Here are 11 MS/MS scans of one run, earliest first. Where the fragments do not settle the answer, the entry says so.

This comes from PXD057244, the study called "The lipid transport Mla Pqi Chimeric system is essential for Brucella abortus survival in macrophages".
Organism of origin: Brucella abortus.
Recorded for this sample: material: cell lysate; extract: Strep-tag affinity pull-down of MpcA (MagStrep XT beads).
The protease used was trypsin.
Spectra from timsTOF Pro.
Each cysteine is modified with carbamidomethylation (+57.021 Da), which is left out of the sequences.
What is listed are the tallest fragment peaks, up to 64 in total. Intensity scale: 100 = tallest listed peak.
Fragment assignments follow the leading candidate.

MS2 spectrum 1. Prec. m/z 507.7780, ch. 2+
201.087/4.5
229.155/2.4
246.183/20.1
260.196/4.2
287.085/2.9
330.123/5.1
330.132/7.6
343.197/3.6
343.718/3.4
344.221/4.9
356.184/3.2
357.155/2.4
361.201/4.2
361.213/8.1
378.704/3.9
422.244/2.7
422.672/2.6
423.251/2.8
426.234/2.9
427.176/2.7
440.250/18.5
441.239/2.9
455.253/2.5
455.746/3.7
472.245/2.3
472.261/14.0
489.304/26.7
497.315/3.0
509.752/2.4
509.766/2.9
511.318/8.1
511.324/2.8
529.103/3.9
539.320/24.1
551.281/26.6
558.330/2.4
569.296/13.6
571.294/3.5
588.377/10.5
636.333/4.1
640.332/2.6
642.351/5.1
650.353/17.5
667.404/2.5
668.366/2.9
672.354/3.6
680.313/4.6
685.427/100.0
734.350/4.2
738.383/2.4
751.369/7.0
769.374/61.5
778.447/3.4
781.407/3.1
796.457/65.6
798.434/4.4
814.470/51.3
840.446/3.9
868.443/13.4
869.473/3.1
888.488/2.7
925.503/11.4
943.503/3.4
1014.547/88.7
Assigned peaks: y2 = 246.183 | y3 = 361.213 | y4 = 489.304 | y5 = 588.377 | y6 = 685.427 | y7 = 814.470 | y8 = 943.503 | y8 2+ = 472.261 | b2 = 201.087 | b3 = 330.132 | b7 = 769.374 | b8 = 868.443 | y2-NH3 = 229.155 | y3-H2O = 343.197 | y7-H2O = 796.457 | y8-H2O = 925.503 | b6-H2O = 636.333 | b7-H2O = 751.369 | a8 = 840.446 | precursor = 1014.547 | internal PVKD = 440.250 | internal PVKDV = 539.320
Match: AEEPVKDVK
Probability: 0.99
Modified residues: none
Molecular formula: C44H75N11O16
Backbone bonds with an ion: 8 of 8
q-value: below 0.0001

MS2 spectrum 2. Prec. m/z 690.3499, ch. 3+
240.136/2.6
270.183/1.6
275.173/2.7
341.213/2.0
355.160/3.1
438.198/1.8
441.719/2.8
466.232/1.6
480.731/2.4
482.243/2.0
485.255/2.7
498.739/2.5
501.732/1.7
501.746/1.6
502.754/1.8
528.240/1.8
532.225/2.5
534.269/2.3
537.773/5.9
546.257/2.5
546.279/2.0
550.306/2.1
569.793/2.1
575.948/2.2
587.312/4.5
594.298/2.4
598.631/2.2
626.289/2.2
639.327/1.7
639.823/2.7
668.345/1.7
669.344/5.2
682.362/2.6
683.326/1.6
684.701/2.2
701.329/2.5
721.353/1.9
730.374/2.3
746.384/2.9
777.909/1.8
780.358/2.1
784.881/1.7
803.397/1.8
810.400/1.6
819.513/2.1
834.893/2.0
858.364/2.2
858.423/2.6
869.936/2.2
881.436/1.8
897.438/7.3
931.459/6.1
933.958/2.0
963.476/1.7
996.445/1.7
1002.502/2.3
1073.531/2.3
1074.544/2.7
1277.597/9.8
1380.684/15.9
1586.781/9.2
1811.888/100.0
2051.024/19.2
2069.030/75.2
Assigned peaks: y3 = 275.173 | y7 = 746.384 | y8 = 803.397 | y10 = 931.459 | y10 2+ = 466.232 | y11 = 1002.502 | y11 2+ = 501.746 | y12 = 1073.531 | y17 = 1586.781 | y19 = 1811.888 | b8 = 897.438 | b10 2+ = 534.269 | b11 2+ = 569.793 | y17-H2O 2+ = 784.881 | b2-H2O = 240.136 | b5-H2O = 594.298 | b7-H2O = 780.358 | precursor = 2069.030 | internal VVA = 270.183 | internal PQE = 355.160 | y12 isotope = 1074.544
Match: EKPQEGEVVAAGAGARDEAGK
Probability: 0.90
Modified residues: none
Molecular formula: C85H141N27O33
Backbone bonds with an ion: 9 of 20
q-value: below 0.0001

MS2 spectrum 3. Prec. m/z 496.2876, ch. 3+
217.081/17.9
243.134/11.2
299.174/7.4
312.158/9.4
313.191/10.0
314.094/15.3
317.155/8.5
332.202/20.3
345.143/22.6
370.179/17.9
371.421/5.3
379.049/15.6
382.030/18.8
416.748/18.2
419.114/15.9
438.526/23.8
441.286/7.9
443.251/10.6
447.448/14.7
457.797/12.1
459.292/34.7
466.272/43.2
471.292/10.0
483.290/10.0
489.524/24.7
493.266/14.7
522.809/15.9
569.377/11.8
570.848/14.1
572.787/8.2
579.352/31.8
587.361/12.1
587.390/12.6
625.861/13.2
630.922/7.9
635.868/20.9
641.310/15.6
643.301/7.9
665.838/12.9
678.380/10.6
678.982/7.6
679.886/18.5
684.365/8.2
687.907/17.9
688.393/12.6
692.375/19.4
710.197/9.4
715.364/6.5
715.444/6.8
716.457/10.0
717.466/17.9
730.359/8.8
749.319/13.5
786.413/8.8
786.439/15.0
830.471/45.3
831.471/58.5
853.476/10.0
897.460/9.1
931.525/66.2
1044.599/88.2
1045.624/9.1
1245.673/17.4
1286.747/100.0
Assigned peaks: y4 = 459.292 | y5 = 587.390 | y7 = 715.444 | y8 = 830.471 | y9 = 931.525 | y9 2+ = 466.272 | y10 = 1044.599 | y10 2+ = 522.809 | y11 2+ = 579.352 | y12 = 1286.747 | b4 = 443.251 | y4-H2O = 441.286 | y5-H2O = 569.377 | y13-H2O 2+ = 678.380 | b3-H2O = 312.158 | internal SE = 217.081 | internal EI = 243.134 | internal KPS = 313.191 | internal TDGA = 345.143
Match: ISEILTDGAKPSKK
Probability: 0.99
Modified residues: none
Molecular formula: C65H115N17O22
Backbone bonds with an ion: 8 of 13
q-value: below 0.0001

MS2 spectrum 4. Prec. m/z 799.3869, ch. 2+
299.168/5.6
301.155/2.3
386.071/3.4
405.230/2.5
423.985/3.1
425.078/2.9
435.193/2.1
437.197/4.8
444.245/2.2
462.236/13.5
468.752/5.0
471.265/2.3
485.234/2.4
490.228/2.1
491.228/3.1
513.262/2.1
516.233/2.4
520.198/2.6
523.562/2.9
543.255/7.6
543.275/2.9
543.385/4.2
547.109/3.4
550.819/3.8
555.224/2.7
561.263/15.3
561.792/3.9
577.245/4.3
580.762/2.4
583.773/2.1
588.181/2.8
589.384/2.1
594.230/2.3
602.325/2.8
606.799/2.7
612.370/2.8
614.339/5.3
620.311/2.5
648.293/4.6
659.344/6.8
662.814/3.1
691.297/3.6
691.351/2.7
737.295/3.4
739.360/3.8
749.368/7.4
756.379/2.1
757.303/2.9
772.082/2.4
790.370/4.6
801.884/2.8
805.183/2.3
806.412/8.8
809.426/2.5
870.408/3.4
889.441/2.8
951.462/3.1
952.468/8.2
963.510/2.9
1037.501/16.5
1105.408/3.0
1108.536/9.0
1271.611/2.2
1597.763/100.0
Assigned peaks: y6 = 602.325 | y7 = 659.344 | y8 = 806.412 | y11 = 1037.501 | y12 = 1108.536 | y13 = 1271.611 | b5 = 490.228 | b6 = 561.263 | b7 = 648.293 | b6-H2O = 543.255 | a5 = 462.236 | precursor-H2O 2+ = 790.370 | precursor = 1597.763
Match: TPAGYASGSFGPTTAGR
Probability: 0.90
Modified residues: none
Molecular formula: C69H104N20O24
Backbone bonds with an ion: 7 of 16
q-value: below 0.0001

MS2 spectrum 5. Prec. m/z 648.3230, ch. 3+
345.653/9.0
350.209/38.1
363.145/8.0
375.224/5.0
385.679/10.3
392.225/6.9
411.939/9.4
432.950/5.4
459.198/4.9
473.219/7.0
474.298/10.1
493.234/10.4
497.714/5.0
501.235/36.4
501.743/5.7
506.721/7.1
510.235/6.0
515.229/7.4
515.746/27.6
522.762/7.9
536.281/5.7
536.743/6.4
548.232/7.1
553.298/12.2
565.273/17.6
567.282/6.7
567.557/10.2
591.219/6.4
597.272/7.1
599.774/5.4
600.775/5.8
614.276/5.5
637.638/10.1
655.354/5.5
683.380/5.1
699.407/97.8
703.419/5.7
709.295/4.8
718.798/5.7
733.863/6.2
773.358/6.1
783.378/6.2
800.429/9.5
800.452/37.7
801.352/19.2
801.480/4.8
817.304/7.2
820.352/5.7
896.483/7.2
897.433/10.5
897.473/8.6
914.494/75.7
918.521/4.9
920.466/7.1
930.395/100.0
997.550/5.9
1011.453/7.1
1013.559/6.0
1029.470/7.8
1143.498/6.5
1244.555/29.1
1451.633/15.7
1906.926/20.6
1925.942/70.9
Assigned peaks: y3 = 375.224 | y4 = 474.298 | y6 = 699.407 | y6 2+ = 350.209 | y7 = 800.452 | y8 = 914.494 | y9 = 1013.559 | b5 = 510.235 | b7 = 801.352 | b8 = 930.395 | b9 = 1029.470 | b9 2+ = 515.229 | b10 = 1143.498 | b11 = 1244.555 | y8-H2O = 896.483 | y8-NH3 = 897.473 | b9-H2O = 1011.453 | b9-NH3 2+ = 506.721 | b11-NH3 2+ = 614.276 | b13-H2O = 1451.633 | a7 = 773.358 | internal PQVLD = 553.298
Match: LDSHGYQEVNTPQVLDK
Probability: 0.99
Modified residues: none
Molecular formula: C84H131N23O30
Backbone bonds with an ion: 8 of 16
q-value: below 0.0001

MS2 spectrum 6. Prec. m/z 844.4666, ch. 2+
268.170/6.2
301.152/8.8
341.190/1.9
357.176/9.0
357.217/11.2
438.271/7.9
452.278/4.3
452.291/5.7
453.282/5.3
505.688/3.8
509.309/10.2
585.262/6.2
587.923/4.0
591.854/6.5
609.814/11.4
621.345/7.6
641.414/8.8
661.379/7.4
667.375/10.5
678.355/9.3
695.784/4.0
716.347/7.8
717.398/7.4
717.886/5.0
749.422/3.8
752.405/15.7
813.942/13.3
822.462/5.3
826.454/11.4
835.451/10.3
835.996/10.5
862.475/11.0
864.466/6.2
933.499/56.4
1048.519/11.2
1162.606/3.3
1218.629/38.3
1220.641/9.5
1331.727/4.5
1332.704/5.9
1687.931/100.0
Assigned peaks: y6 = 661.379 | y8 = 862.475 | y9 = 933.499 | y10 = 1048.519 | y12 = 1218.629 | y12 2+ = 609.814 | y13 = 1331.727 | y15 2+ = 752.405 | b4 = 357.217 | b9 = 826.454 | b5-H2O = 452.291 | b6-H2O = 509.309 | precursor-H2O 2+ = 835.451 | internal GDK = 301.152 | internal GLDA = 357.176
Match: ALATLGLDANSTGDKIK
Probability: 0.90
Modified residues: none
Molecular formula: C72H126N20O26
Backbone bonds with an ion: 7 of 16
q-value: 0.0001

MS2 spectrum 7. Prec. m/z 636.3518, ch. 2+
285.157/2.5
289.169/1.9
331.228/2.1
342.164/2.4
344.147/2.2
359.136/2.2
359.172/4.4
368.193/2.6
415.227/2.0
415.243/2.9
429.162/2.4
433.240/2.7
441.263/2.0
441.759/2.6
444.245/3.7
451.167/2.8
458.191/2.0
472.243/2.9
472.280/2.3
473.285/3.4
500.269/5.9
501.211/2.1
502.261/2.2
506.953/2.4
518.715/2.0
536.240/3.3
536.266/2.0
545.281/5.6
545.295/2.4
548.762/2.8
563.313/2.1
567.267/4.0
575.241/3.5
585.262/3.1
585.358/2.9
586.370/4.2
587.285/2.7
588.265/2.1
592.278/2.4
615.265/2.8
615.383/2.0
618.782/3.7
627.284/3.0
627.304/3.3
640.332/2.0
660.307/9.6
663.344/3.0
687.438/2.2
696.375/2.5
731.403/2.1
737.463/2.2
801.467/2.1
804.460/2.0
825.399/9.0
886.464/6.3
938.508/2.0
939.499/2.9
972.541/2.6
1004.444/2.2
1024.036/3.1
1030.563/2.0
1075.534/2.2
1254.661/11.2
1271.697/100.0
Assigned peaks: y5 = 473.285 | y6 = 586.370 | b4 = 472.243 | a4 = 444.245 | precursor = 1271.697
Match: KDVEDVLAAVGR
Probability: 0.90
Modified residues: none
Molecular formula: C54H94N16O19
Backbone bonds with an ion: 3 of 11
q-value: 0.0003

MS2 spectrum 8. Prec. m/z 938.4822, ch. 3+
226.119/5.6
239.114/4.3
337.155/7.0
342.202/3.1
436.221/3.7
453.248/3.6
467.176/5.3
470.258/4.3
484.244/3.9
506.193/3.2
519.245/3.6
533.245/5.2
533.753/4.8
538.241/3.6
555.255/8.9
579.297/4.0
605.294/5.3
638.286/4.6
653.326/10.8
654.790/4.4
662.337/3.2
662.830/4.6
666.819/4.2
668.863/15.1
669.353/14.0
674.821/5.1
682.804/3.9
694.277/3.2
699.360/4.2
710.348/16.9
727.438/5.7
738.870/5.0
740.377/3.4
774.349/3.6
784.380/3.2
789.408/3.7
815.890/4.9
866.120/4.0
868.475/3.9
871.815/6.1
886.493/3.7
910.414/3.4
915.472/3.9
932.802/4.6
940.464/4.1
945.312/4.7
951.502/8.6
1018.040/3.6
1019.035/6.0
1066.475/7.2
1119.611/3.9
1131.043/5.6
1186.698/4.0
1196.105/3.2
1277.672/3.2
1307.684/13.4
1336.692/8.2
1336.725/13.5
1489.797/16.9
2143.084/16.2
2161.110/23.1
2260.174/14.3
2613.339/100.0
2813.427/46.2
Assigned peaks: y4 = 470.258 | y12 = 1336.725 | y12 2+ = 668.863 | y19 = 2161.110 | y20 = 2260.174 | y23 = 2613.339 | b6 = 653.326 | b8 = 910.414 | y19-H2O = 2143.084 | precursor-NH3 3+ = 932.802 | precursor = 2813.427 | internal EVI = 342.202 | internal PQQV = 453.248 | internal PQQVQE = 710.348
Match: AEPQQVQEPEEVIPDVVEAQKPEPK
Probability: 0.90
Modified residues: none
Molecular formula: C123H197N31O44
Backbone bonds with an ion: 6 of 24
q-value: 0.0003

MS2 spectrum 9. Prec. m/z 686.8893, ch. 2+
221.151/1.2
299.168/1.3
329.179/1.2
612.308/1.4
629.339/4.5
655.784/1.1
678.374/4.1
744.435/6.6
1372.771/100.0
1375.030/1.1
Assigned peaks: y6 = 744.435 | b5 = 629.339 | b5-NH3 = 612.308 | precursor-NH3 2+ = 678.374 | precursor = 1372.771
Match: RLPFDSLQQLR
Probability: 0.60
Next best: other, probability 0.40

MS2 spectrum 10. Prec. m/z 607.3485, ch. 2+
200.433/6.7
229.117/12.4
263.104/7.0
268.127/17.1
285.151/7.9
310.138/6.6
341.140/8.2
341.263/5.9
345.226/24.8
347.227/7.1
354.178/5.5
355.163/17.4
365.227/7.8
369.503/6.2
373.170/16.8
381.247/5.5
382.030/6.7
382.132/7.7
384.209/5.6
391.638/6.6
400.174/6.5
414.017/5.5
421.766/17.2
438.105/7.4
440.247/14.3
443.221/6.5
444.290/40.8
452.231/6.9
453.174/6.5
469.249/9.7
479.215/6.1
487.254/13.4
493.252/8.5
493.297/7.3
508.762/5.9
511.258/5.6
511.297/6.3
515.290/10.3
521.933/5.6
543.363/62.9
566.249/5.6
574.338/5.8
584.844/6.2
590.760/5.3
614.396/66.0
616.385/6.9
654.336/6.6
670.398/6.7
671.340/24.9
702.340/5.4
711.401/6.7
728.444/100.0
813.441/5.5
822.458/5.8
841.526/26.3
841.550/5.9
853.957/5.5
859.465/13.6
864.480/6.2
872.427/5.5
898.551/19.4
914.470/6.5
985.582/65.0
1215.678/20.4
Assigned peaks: y3 = 345.226 | y4 = 444.290 | y5 = 543.363 | y6 = 614.396 | y7 = 728.444 | y8 = 841.526 | y9 = 898.551 | y10 = 985.582 | y10 2+ = 493.297 | b2 = 229.117 | b4 = 373.170 | b7 = 671.340 | b4-H2O = 355.163
Match: DLSGLNAVVIGR
Probability: 0.99
Modified residues: none
Molecular formula: C52H92N16O17
Backbone bonds with an ion: 8 of 11
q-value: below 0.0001

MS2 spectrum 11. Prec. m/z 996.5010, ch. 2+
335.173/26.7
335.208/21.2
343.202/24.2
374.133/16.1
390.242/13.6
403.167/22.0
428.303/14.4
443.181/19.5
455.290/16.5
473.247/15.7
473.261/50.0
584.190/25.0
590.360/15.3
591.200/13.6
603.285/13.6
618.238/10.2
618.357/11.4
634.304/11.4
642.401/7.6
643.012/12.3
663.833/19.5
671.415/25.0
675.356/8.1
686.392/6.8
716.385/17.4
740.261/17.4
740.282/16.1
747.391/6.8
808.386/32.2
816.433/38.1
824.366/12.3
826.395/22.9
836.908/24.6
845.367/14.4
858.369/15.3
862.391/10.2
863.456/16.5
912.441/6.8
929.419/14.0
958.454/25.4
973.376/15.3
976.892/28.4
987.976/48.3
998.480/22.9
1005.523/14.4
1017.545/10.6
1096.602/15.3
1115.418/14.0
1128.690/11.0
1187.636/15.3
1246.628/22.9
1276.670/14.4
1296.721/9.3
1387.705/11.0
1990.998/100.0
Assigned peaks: y5 = 603.285 | y6 = 716.385 | y7 = 863.456 | y9 = 1017.545 | b4 = 455.290 | b5 = 618.357 | b6 = 747.391 | b8-NH3 = 958.454 | a5 = 590.360 | precursor-NH3 2+ = 987.976
Match: LLDLYENNPGFIMPAER
Probability: 0.90
Modified residues: none
Molecular formula: C90H138N22O27S
Backbone bonds with an ion: 7 of 16
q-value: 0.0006